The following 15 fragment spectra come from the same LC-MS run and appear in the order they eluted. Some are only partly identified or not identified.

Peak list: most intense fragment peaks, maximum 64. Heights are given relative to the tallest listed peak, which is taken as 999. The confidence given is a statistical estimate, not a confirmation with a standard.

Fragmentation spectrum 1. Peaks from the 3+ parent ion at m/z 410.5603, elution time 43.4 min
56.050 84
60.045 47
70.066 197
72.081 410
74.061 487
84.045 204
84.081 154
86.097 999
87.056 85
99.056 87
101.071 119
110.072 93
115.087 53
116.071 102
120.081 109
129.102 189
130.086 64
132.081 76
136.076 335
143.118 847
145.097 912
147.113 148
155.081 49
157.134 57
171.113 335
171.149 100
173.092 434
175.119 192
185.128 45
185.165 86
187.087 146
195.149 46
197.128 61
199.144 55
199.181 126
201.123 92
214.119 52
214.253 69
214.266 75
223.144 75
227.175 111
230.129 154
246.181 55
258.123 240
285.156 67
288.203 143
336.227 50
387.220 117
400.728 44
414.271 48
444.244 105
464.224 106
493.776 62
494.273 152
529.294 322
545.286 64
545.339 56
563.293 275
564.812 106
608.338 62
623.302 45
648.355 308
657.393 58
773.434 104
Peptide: TAAVNPMKELR (confident)
Precursor mass error: -0.6 ppm; Explained intensity: 60%; Bond coverage: 8 of 10; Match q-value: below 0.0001; Protein match: Large subunit ribosomal protein L11 (CNAG_07839, J9VV50); Order not fixed by the main ion series: P6-M7, K8-E9
Peak assignments: y1 175.119; y2 288.203; y4 545.339; y6 773.434; y6 2+ 387.220; y7 2+ 444.244; y8 2+ 493.776; y9 2+ 529.294; y10 2+ 564.812; b2 173.092; b2-H2O 155.081; a1 74.061; a2 145.097; internal AV-CO 143.118; internal AV 171.113; internal VN 214.119; internal AVN 285.156; imm. P 70.066; imm. V 72.081; imm. E-H2O 84.045; imm. K-NH3 84.081; imm. L/I 86.097; imm. N 87.056

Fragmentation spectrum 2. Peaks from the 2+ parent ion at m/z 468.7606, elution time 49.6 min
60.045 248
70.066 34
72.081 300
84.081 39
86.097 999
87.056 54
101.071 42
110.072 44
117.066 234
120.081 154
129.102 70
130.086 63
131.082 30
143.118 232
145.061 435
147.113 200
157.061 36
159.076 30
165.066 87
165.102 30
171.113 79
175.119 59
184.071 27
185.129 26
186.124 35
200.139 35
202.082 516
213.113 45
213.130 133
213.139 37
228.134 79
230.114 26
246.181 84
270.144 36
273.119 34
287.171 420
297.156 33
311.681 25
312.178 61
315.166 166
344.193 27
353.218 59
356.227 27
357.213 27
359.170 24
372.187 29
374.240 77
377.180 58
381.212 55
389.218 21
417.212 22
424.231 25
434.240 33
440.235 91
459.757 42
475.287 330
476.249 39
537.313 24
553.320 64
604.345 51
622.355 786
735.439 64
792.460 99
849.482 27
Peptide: SGGLFTQVK (confident)
Precursor mass error: -1.0 ppm; Explained intensity: 83%; Bond coverage: 8 of 8; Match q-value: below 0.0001; Protein match: Ubiquitin-activating enzyme E1 1 (CNAG_00136, J9VE11); Order not fixed by the main ion series: none
Peak assignments: y1 147.113; y2 246.181; y3 374.240; y4 475.287; y5 622.355; y5 2+ 311.681; y6 735.439; y7 792.460; y8 849.482; b2 145.061; b3 202.082; b4 315.166; y1-H2O 129.102; y1-NH3 130.086; y3-H2O 356.227; y3-NH3 357.213; y5-H2O 604.345; b3-H2O 184.071; b4-H2O 297.156; a1 60.045; a2 117.066; a4 287.171; parent-H2O 2+ 459.757; internal GL-CO 143.118; internal GL 171.113; internal QV-CO 200.139; internal QV 228.134; internal TQ 230.114; internal FTQ-H2O 359.170; internal FTQ 377.180; internal FTQV 476.249; imm. V 72.081; imm. K-NH3 84.081; imm. L/I 86.097; imm. Q 101.071; imm. F 120.081

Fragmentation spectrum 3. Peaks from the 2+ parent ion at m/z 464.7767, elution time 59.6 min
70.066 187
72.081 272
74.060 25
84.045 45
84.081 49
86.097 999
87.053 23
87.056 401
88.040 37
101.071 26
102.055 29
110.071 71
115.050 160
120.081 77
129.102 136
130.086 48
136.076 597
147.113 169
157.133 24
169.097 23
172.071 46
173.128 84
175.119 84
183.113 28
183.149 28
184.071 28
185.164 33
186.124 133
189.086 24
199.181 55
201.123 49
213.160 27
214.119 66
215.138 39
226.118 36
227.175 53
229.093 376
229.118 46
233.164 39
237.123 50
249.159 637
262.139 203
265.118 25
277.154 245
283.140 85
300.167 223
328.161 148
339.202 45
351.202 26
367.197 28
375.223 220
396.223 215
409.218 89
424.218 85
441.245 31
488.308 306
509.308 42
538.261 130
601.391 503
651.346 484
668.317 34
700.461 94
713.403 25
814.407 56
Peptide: GGNVLLLDK (confident)
Precursor mass error: -0.1 ppm; Explained intensity: 57%; Bond coverage: 7 of 8; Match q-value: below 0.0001; Protein match: fumarate reductase (NADH) (CNAG_07862, J9VYC0); Order not fixed by the main ion series: none
Peak assignments: y1 147.113; y2 262.139; y3 375.223; y4 488.308; y5 601.391; y6 700.461; b2 115.050; b3 229.093; b4 328.161; b5 441.245; y1-H2O 129.102; y1-NH3 130.086; b5-NH3 424.218; a2 87.056; a4 300.167; internal GN 172.071; internal VL-CO 185.164; internal NV-CO 186.124; internal LL-CO 199.181; internal LD-CO 201.123; internal VL 213.160; internal NV 214.119; internal LL 227.175; internal LD 229.118; imm. V 72.081; imm. K-NH3 84.081; imm. L/I 86.097; imm. D 88.040

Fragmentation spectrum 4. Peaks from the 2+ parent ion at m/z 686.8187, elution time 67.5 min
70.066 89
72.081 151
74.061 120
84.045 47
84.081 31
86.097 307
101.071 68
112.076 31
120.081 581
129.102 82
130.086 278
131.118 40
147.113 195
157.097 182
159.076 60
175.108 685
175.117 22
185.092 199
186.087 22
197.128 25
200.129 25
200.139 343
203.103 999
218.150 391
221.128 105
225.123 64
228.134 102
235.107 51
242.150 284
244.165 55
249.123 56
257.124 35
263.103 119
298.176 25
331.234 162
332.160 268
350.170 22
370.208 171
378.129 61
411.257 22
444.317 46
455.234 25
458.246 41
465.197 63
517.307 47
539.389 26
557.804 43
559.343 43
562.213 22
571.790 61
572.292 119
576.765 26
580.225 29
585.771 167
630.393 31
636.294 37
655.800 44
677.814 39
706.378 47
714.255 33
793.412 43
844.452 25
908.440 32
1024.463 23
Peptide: TTFDDSM(+15.99)DLIAK (confident)
Precursor mass error: +0.0 ppm; Explained intensity: 74%; Bond coverage: 11 of 11; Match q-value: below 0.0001; Protein match: Citrate synthase (CNAG_00061, J9VHV5); Order not fixed by the main ion series: none
Peak assignments: y1 147.113; y2 218.150; y3 331.234; y4 444.317; y5 559.343; y6 706.378; y7 793.412; y8 908.440; y10 2+ 585.771; y11 2+ 636.294; b2 203.103; b3 350.170; b4 465.197; b5 580.225; y1-H2O 129.102; y1-NH3 130.086; y2-H2O 200.139; y10-H2O 2+ 576.765; b2-H2O 185.092; b3-H2O 332.160; b5-H2O 562.213; a1 74.061; a2 175.108; parent-H2O 2+ 677.814; internal TF-CO 221.128; internal FD-CO 235.107; internal TF 249.123; internal FD 263.103; internal FDD 378.129; imm. K-NH3 84.081; imm. L/I 86.097; imm. F 120.081

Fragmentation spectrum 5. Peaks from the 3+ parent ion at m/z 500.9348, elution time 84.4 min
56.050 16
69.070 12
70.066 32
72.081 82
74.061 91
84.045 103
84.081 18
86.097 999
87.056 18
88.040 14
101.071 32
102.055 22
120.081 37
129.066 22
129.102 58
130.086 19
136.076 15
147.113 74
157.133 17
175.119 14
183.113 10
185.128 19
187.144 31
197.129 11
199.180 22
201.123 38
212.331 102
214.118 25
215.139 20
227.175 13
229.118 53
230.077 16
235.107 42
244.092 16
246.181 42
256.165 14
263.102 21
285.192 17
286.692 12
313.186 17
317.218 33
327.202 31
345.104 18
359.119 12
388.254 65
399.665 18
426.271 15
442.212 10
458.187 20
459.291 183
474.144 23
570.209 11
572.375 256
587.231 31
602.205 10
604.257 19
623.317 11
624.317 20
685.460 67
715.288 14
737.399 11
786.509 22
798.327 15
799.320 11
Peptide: IDDNEQTLLAAAVK (confident)
Precursor mass error: -0.4 ppm; Explained intensity: 85%; Bond coverage: 11 of 13; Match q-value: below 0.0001; Protein match: malate dehydrogenase (CNAG_03266, J9VPV1); Order not fixed by the main ion series: I1-D2, D3-N4
Peak assignments: y1 147.113; y1 2+ 74.061; y2 246.181; y3 317.218; y4 388.254; y5 459.291; y6 572.375; y6 2+ 286.692; y7 685.460; y8 786.509; b2 229.118; b4 458.187; b5 587.231; b6 715.288; y1-H2O 129.102; y1-NH3 130.086; b5-NH3 570.209; b7-H2O 798.327; a2 201.123; internal LA-CO 157.133; internal LA 185.128; internal TL-CO 187.144; internal TL-H2O 197.129; internal LL-CO 199.180; internal AAA 214.118; internal TL 215.139; internal LL 227.175; internal DN 230.077; internal NE 244.092; internal LAA 256.165; internal AAAV 313.186; internal LAAA 327.202; internal DDN 345.104; internal DNE 359.119; internal DDNE 474.144; imm. V 72.081; imm. E-H2O 84.045; imm. K-NH3 84.081; imm. L/I 86.097; imm. N 87.056; imm. D 88.040; imm. Q 101.071; imm. E 102.055

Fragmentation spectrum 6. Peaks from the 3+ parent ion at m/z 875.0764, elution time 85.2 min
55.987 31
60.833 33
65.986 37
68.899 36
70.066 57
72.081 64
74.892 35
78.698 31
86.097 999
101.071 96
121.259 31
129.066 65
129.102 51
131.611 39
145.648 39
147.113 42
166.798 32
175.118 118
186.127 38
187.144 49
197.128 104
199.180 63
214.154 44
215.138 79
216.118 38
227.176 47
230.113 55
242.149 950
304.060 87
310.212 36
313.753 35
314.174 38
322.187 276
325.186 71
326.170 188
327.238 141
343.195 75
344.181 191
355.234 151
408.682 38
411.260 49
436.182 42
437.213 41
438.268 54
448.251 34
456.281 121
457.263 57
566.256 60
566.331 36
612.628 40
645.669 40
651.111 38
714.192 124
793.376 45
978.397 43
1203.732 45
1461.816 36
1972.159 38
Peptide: GALLTQSNYHNLTQC(+57.02)ENLEDFR (probable)
Precursor mass error: -2.2 ppm; Explained intensity: 67%; Bond coverage: 9 of 21; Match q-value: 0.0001; Protein match: V-type proton ATPase subunit (CNAG_00448, J9VLL6); Order not fixed by the main ion series: G1-A2, Q6-E16, N17-L18
Peak assignments: y1 175.118; y2 322.187; y3 437.213; y4 566.256; y6 793.376; b2 129.066; b3 242.149; b4 355.234; b5 456.281; b5-H2O 438.268; b6-H2O 566.331; a2 101.071; a3 214.154; a4 327.238; internal LT-CO 187.144; internal LT-H2O 197.128; internal LL-CO 199.180; internal LT 215.138; internal LL 227.176; internal TQ 230.113; internal LTQ-H2O 325.186; internal LTQ 343.195; imm. L/I 86.097

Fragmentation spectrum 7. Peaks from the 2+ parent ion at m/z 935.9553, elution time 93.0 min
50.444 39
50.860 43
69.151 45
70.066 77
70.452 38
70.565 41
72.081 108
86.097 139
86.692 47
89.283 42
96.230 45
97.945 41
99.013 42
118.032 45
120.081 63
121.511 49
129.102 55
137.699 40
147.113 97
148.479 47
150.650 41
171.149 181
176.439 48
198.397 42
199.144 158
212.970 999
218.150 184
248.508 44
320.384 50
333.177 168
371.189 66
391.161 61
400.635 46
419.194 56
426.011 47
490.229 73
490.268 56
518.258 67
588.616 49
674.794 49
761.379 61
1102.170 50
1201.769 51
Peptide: VVGDFAQFM(+15.99)VSNNLDAK (probable)
Precursor mass error: +1.6 ppm; Explained intensity: 40%; Bond coverage: 7 of 16; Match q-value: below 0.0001; Protein match: Pyruvate carboxylase (CNAG_05907, J9VP17); Order not fixed by the main ion series: G3-D4, A6-V10, S11-L14
Peak assignments: y1 147.113; y2 218.150; y3 333.177; y7 761.379; b2 199.144; b4 371.189; b5 518.258; y1-H2O 129.102; a2 171.149; a5 490.268; internal GDFA 391.161; internal VGDF 419.194; imm. V 72.081; imm. L/I 86.097; imm. F 120.081

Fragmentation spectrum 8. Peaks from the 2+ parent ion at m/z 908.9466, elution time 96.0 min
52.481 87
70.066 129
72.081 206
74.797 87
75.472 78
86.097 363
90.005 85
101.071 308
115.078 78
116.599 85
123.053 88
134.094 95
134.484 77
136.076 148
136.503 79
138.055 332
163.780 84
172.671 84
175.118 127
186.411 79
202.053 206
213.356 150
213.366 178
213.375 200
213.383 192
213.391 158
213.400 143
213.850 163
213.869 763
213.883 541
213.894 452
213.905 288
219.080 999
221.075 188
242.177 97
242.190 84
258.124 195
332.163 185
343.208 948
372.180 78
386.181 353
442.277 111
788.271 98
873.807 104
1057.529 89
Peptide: AWQVEVNTNMMAVPAR (probable)
Precursor mass error: +1.5 ppm; Explained intensity: 25%; Bond coverage: 5 of 15; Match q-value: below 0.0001; Protein match: Argonaute (CNAG_04609, J9VW13); Order not fixed by the main ion series: A1-W2, V4-A12, P14-A15
Peak assignments: y1 175.118; y3 343.208; y4 442.277; b2 258.124; b3 386.181; imm. P 70.066; imm. V 72.081; imm. Q 101.071

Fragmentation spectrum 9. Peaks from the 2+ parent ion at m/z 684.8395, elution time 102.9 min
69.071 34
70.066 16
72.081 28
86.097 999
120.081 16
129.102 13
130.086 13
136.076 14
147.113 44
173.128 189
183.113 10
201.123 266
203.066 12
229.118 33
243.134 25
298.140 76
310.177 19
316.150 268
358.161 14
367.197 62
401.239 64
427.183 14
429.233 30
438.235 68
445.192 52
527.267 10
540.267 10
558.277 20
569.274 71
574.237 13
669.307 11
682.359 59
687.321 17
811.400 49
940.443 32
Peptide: ISDLEELMAGYK (confident)
Precursor mass error: +0.1 ppm; Explained intensity: 95%; Bond coverage: 10 of 11; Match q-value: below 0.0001; Protein match: asparagine--tRNA ligase (CNAG_02418, J9VPU9); Order not fixed by the main ion series: I1-S2
Peak assignments: y1 147.113; y2 310.177; y3 367.197; y4 438.235; y5 569.274; y6 682.359; y7 811.400; y8 940.443; y9 2+ 527.267; b2 201.123; b3 316.150; b4 429.233; b5 558.277; b6 687.321; y1-H2O 129.102; y1-NH3 130.086; b2-H2O 183.113; b3-H2O 298.140; b5-H2O 540.267; b6-H2O 669.307; a2 173.128; a4 401.239; internal SD 203.066; internal DL 229.118; internal LE 243.134; internal DLE 358.161; internal SDLE 445.192; imm. L/I 86.097; imm. Y 136.076

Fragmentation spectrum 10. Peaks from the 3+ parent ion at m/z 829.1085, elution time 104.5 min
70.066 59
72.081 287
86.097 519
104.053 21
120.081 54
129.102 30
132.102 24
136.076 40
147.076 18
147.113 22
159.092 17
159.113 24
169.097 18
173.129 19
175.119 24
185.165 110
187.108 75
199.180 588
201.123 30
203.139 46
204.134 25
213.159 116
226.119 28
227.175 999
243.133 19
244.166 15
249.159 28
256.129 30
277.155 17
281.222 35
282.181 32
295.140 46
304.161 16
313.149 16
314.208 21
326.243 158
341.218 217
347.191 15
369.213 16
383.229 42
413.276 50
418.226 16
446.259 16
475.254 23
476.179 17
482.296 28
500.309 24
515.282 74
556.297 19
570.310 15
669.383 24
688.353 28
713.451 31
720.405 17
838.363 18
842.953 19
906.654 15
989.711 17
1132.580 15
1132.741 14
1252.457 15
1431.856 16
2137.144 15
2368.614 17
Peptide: LLVSSWDGTIQLHDLSGPPQPPK (probable)
Precursor mass error: +1.0 ppm; Explained intensity: 78%; Bond coverage: 9 of 22; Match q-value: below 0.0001; Protein match: Cell cycle arrest protein BUB3 (CNAG_02267, J9VSH2); Order not fixed by the main ion series: W6-D7, G8-S16, G17-Q20
Peak assignments: y1 147.113; y2 244.166; y3 341.218; y7 720.405; y16 2+ 842.953; b2 227.175; b3 326.243; b4 413.276; b5 500.309; y1-H2O 129.102; b5-H2O 482.296; a2 199.180; internal VS-CO 159.113; internal VS-H2O 169.097; internal LS-CO 173.129; internal LV-CO 185.165; internal VS 187.108; internal LS 201.123; internal LV 213.159; internal PQ 226.119; internal SSWD 476.179; imm. P 70.066; imm. V 72.081; imm. L/I 86.097; imm. W 159.092

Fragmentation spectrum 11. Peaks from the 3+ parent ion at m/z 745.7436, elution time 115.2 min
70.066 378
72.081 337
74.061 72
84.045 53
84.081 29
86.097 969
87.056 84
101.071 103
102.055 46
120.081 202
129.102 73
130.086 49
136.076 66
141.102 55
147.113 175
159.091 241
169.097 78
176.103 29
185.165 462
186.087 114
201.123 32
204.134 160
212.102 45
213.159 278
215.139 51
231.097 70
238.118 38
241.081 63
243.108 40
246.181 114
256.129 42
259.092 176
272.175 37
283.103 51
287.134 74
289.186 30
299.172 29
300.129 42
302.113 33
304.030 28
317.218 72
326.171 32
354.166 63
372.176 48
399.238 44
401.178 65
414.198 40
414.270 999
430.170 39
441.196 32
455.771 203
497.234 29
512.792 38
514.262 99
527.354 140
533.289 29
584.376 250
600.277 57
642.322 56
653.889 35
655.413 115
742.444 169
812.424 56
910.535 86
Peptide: VIWDQGILTGQNPASAGPLAVK (confident)
Precursor mass error: +1.4 ppm; Explained intensity: 71%; Bond coverage: 14 of 21; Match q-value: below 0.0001; Protein match: D-lactate dehydratase (CNAG_01686, J9W1G1); Order not fixed by the main ion series: V1-I2, G6-I7, L8-Q11, P13-A14, P18-L19
Peak assignments: y1 147.113; y1 2+ 74.061; y2 246.181; y3 317.218; y5 527.354; y6 584.376; y7 655.413; y8 742.444; y10 910.535; y10 2+ 455.771; y11 2+ 512.792; b2 213.159; b3 399.238; b4 514.262; b5 642.322; b7 812.424; y1-H2O 129.102; y1-NH3 130.086; a2 185.165; internal PA-CO 141.102; internal PA 169.097; internal QG 186.087; internal NP 212.102; internal LT 215.139; internal PAS-H2O 238.118; internal QN 243.108; internal PAS 256.129; internal TGQ 287.134; internal QGI 299.172; internal GQN 300.129; internal WD 302.113; internal TGQN 401.178; internal DQGI 414.198; internal WDQ 430.170; imm. P 70.066; imm. V 72.081; imm. Q-NH3 84.045; imm. K-NH3 84.081; imm. L/I 86.097; imm. N 87.056; imm. Q 101.071; imm. W 159.091

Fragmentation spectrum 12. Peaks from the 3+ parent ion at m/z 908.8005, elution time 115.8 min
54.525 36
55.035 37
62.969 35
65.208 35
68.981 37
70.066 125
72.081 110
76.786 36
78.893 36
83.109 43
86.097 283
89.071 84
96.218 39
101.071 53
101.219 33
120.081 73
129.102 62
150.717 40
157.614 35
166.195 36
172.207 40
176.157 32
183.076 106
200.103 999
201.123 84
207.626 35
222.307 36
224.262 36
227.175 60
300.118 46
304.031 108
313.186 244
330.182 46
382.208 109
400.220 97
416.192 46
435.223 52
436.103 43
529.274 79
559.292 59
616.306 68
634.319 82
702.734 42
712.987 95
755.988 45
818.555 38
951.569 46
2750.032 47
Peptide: AQISFSPDSPLPFVGLAGTPHEEISK (possible)
Peak assignments: b2 200.103; b3 313.186; b4 400.220; b6 634.319; y1-H2O 129.102; b2-NH3 183.076; b4-H2O 382.208; b5-H2O 529.274; b6-H2O 616.306; internal IS 201.123; internal SPD 300.118; internal ISFS 435.223; imm. P 70.066; imm. V 72.081; imm. L/I 86.097; imm. Q 101.071; imm. F 120.081

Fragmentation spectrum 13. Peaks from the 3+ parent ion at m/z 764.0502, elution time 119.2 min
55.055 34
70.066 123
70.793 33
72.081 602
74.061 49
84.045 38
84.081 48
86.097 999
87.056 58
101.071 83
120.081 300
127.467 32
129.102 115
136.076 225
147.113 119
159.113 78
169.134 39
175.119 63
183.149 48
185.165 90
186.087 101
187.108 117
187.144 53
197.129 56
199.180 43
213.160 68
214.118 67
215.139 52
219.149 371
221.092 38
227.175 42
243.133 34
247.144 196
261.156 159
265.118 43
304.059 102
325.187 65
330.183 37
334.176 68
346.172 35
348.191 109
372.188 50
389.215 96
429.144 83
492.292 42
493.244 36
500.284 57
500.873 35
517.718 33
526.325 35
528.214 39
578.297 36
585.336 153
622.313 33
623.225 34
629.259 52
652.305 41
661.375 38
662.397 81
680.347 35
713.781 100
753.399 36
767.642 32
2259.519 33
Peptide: FVTYFVNVLGQYNC(+57.02)PVQNK (probable)
Precursor mass error: +1.5 ppm; Explained intensity: 73%; Bond coverage: 6 of 18; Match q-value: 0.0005; Protein match: Argonaute (CNAG_04609, J9VW13); Order not fixed by the main ion series: F1-V2, Y4-C14, P15-V16
Peak assignments: y1 147.113; y1 2+ 74.061; y2 261.156; y3 389.215; y5 585.336; b2 247.144; b3 348.191; y1-H2O 129.102; y3-NH3 372.188; y11-NH3 2+ 652.305; b3-H2O 330.183; b4-H2O 493.244; a2 219.149; internal PV-CO 169.134; internal VL-CO 185.165; internal GQ 186.087; internal PV 197.129; internal VL 213.160; internal VN 214.118; internal TY 265.118; internal PVQ 325.187; imm. P 70.066; imm. V 72.081; imm. Q-NH3 84.045; imm. K-NH3 84.081; imm. L/I 86.097; imm. N 87.056; imm. Q 101.071; imm. F 120.081; imm. Y 136.076

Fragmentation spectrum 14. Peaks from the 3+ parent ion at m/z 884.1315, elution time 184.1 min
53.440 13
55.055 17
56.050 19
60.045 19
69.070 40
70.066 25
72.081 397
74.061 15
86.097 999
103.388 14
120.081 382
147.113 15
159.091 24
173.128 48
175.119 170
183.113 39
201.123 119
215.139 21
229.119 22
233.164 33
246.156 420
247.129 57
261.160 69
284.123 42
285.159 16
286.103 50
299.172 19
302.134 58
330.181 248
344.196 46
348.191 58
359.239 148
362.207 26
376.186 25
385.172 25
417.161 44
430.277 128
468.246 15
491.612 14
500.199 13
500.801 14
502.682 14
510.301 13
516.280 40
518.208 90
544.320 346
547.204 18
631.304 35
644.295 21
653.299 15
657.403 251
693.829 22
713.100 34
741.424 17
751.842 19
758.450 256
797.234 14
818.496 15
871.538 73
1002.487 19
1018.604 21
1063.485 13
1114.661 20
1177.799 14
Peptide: VTFPADGNTVTDSVDIFLTLNALAR (confident)
Precursor mass error: +2.9 ppm; Explained intensity: 88%; Bond coverage: 14 of 24; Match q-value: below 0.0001; Protein match: Argininosuccinate synthase (CNAG_00930, J9VRF4); Order not fixed by the main ion series: V1-T2, P4-A5, G7-V10, T11-I16
Peak assignments: y1 175.119; y2 246.156; y3 359.239; y4 430.277; y5 544.320; y6 657.403; y7 758.450; y8 871.538; y9 1018.604; b2 201.123; b3 348.191; b5 516.280; b6 631.304; b10 1002.487; y7-NH3 741.424; y9-H2O 2+ 500.801; y10-NH3 1114.661; b2-H2O 183.113; b3-H2O 330.181; a2 173.128; internal LT 215.139; internal DI 229.119; internal IF-CO 233.164; internal IF 261.160; internal PAD 284.123; internal LNA 299.172; internal DSV 302.134; internal FLT-H2O 344.196; internal FLT 362.207; internal DIF 376.186; internal DSVD 417.161; imm. S 60.045; imm. P 70.066; imm. V 72.081; imm. T 74.061; imm. L/I 86.097; imm. F 120.081

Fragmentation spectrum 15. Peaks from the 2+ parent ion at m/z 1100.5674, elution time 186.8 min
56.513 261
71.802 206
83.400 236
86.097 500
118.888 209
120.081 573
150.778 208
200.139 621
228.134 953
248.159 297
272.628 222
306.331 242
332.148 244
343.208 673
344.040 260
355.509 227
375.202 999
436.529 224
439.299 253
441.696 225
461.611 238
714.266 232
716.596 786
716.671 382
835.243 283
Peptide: NLFQGLGEFEYVLVDDITK (possible)
Peak assignments: y2 248.159; b2 228.134; b3 375.202; a2 200.139; imm. L/I 86.097; imm. F 120.081

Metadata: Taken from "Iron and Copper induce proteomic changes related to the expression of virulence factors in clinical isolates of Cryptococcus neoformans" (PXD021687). Species: Cryptococcus neoformans VNI. Experimental condition: strain: clinical isolate 2807 (VNI); material: cytoplasmic protein extract of yeast cells; medium: minimal medium. Digested with trypsin. Mass spectrometer: Q Exactive HF.